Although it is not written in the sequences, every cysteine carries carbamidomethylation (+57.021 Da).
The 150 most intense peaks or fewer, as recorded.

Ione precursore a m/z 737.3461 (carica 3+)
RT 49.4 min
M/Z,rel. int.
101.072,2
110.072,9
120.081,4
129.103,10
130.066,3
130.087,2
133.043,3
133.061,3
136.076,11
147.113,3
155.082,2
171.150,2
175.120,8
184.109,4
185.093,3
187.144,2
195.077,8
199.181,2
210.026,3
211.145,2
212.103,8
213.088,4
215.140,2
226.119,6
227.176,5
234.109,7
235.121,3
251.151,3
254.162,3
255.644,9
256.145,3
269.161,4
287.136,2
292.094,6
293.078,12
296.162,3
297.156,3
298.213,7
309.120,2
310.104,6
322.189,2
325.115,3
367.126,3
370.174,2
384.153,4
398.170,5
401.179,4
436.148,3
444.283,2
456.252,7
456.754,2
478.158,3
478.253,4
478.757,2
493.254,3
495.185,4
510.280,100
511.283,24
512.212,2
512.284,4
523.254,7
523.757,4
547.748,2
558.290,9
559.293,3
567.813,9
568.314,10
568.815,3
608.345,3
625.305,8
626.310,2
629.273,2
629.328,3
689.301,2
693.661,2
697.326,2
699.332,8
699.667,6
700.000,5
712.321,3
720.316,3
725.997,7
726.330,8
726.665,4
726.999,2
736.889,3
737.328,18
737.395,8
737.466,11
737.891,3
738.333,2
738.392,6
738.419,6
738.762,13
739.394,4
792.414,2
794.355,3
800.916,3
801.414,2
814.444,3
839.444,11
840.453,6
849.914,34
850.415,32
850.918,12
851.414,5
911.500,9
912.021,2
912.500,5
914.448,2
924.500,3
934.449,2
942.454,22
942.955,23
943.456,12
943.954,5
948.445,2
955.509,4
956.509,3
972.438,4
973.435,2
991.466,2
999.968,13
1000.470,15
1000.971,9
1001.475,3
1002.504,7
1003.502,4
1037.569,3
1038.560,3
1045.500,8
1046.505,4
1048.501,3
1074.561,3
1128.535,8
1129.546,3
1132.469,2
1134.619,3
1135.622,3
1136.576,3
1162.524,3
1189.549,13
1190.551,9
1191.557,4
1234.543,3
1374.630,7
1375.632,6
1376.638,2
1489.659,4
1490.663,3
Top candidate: NPDGQPRPWCYTLDPHTR, probability 0.99
Mods: only the fixed ones; Mass error: +1.9 ppm; Organism: Homo sapiens; Order not fixed by the main ion series: P6-W9, T12-L13, P15-T17
Ion assignments: 101.072 [imm Q], 110.072 [imm H], 133.043 [imm C(cam)], 136.076 [imm Y], 175.120 [y1+], 184.109 [a2+], 185.093 [int. PD-CO], 187.144 [int. TL-CO], 195.077 [b2-NH3+], 212.103 [b2+], 213.088 [int. PD], 215.140 [int. TL], 226.119 [int. QP], 235.121 [int. PH], 254.162 [int. PR], 255.644 [y4++], 256.145 [y4++ M+1], 309.120 [b3-H2O+], 310.104 [b3-NH3+], 367.126 [b4-NH3+], 384.153 [b4+], 398.170 [int. PDGQ], 493.254 [y4-NH3+], 495.185 [b5-NH3+], 510.280 [y4+], 511.283 [y4+ M+1], 512.212 [b5+], 512.284 [y4+ M+2], 625.305 [y5+], 626.310 [y5+ M+1], 697.326 [int. PRPWC], 699.332 [y17+++], 699.667 [y17+++ M+1], 700.000 [y17+++ M+2], 839.444 [y7+], 840.453 [y7+ M+1], 849.914 [y13++], 850.415 [y13++ M+1], 850.918 [y13++ M+2], 851.414 [y13++ M+3], 942.454 [y15++], 942.955 [y15++ M+1], 943.456 [y15++ M+2], 943.954 [y15++ M+3], 999.968 [y16++], 1000.470 [y16++ M+1], 1000.971 [y16++ M+2], 1001.475 [y16++ M+3], 1002.504 [y8+], 1003.502 [y8+ M+1], 1048.501 [b9+], 1162.524 [y9+]

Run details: organism=Homo sapiens. Recorded for this sample: material: kidney tissue; method: LC-MS/MS, Q Exactive HF. For digestion, trypsin was used. The peptide ions were fragmented by HCD.